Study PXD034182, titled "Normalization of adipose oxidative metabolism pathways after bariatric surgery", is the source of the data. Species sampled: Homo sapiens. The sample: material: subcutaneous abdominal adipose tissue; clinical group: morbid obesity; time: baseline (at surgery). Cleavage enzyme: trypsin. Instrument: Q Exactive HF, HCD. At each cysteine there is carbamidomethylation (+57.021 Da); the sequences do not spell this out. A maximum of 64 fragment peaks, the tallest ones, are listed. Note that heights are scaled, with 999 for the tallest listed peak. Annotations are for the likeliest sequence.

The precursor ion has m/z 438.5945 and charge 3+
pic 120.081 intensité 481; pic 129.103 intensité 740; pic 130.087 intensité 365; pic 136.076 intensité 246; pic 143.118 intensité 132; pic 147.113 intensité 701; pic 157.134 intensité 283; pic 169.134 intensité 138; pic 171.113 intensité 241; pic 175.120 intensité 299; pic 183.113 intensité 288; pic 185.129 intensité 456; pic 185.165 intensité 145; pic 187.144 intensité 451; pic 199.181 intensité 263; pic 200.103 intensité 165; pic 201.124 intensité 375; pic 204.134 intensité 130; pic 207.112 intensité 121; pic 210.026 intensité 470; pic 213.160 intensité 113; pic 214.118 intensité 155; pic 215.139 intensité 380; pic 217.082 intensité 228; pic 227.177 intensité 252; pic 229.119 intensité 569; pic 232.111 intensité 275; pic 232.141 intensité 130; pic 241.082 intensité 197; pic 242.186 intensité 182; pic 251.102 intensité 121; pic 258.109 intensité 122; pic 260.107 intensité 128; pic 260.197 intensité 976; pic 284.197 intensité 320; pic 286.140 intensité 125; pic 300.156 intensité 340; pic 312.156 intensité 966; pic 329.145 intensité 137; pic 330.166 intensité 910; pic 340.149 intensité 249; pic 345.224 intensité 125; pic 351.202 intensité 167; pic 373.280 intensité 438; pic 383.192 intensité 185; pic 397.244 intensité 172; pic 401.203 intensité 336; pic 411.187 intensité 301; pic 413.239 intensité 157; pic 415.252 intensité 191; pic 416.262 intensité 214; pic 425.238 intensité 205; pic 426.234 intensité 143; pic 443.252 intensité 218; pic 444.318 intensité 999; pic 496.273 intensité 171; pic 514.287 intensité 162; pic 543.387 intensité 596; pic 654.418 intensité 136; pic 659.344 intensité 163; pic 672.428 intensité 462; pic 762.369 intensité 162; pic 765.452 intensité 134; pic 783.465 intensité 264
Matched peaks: y(1) = 147.113; y(2) = 260.197; y(3) = 373.280; y(3)^2 = 187.144; y(4) = 444.318; y(5) = 543.387; y(6) = 672.428; b(2) = 229.119; b(3) = 330.166; b(4) = 443.252; b(5) = 514.287; y(1)-H2O = 129.103; y(1)-NH3 = 130.087; y(2)-H2O = 242.186; y(6)-H2O = 654.418; y(7)-NH3 = 783.465; b(3)-H2O = 312.156; b(4)-H2O = 425.238; b(5)-H2O = 496.273; a(2) = 201.124; int(VA-CO) = 143.118; int(LA-CO) = 157.134; int(VA) = 171.113; int(LA) = 185.129; int(LL-CO) = 199.181; int(AQ) = 200.103; int(TL) = 215.139; int(DT) = 217.082; int(LL) = 227.177; int(QE) = 258.109; int(VAL) = 284.197; int(EVA) = 300.156; int(AQE) = 329.145; int(DTLA) = 401.203; int(EVAL) = 413.239
Best hit: LDTLAQEVALLK
Match confidence: 0.99
Formula: C59H104N14O19
Explained intensity: 70%
Bonds covered: 10 of 11
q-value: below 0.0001
Observed mass: 1312.762 Da